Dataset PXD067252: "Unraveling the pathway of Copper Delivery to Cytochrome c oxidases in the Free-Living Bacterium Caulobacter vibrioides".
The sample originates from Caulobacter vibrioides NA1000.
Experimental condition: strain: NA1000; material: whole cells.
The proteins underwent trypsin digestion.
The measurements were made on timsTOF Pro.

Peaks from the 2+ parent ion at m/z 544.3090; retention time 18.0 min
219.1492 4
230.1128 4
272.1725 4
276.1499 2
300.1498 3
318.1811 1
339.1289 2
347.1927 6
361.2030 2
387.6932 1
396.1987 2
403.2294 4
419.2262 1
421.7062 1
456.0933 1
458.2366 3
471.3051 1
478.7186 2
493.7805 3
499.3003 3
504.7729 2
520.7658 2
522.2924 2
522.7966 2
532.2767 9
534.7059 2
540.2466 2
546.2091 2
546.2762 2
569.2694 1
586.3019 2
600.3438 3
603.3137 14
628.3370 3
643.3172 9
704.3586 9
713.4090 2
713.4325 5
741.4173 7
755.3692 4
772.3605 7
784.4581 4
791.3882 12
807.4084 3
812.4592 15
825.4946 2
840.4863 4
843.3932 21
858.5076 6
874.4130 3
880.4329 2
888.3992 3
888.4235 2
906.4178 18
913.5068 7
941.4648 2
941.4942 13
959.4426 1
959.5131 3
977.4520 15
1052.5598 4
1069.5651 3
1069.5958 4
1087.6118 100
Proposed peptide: TQLREIAEK
Estimated probability: 0.99
Calculated monoisotopic mass: 1086.6033 Da
Mass error: +0.1 ppm
Intensity explained: 46%
Source protein: Large ribosomal subunit protein uL11 (rplK, B8H0P4)
Protein positions: 104-112
Protein's organism: Caulobacter vibrioides
Explained peaks:
m/z 230.1128: b2
m/z 347.1927: y3
m/z 471.3051: a4
m/z 493.7805: y8 2+
m/z 499.3003: b4
m/z 600.3438: a5
m/z 628.3370: b5
m/z 713.4325: a6
m/z 741.4173: b6
m/z 812.4592: b7
m/z 840.4863: y7-H2O
m/z 858.5076: y7
m/z 913.5068: a8
m/z 941.4942: b8
m/z 1087.6118: precursor
Another precursor seems to contribute: FVAEGQGEPR (2+, m/z 545.27): y2 272.1725, b3 318.1811, y4 458.2366, y6 643.3172, y7 772.3605, y8 843.3932